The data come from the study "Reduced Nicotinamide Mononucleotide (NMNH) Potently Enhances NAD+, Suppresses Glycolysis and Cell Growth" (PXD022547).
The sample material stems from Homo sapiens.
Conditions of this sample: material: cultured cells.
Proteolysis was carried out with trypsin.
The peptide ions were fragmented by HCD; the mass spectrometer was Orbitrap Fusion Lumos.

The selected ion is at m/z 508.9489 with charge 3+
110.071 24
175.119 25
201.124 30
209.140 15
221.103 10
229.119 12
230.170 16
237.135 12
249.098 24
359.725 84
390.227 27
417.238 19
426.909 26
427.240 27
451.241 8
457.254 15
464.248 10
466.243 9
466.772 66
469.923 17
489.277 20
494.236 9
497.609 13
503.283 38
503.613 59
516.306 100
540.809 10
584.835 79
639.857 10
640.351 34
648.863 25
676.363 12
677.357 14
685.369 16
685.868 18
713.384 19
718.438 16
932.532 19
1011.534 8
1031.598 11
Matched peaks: 175.119 y1, 718.438 y4, 359.725 y4++, 417.238 y5++, 932.532 y6, 466.772 y6++, 1031.598 y7, 516.306 y7++, 584.835 y8++, 390.227 y8+++, 648.863 y9++, 713.384 y10++, 229.119 b2, 494.236 b4, 639.857 y9-H2O++, 640.351 y9-NH3++, 201.124 a2, 466.243 a4, 209.140 int HV-CO, 237.135 int HV, 110.071 H immonium, 230.170 whole tag
Candidates, best first:
- VEQHVVDGK(+229.16)ER (confident, 99%)
Mods: a TMT 6/10/11-plex tag on K9; Elemental formula: C62[13C]4H110N19[15N]O21; Monoisotopic mass: 1523.8259 Da; Precursor mass error: -0.7 ppm; Share of listed intensity explained: 66%; Protein: RNA-splicing ligase RtcB homolog (RTCB, Q9Y3I0)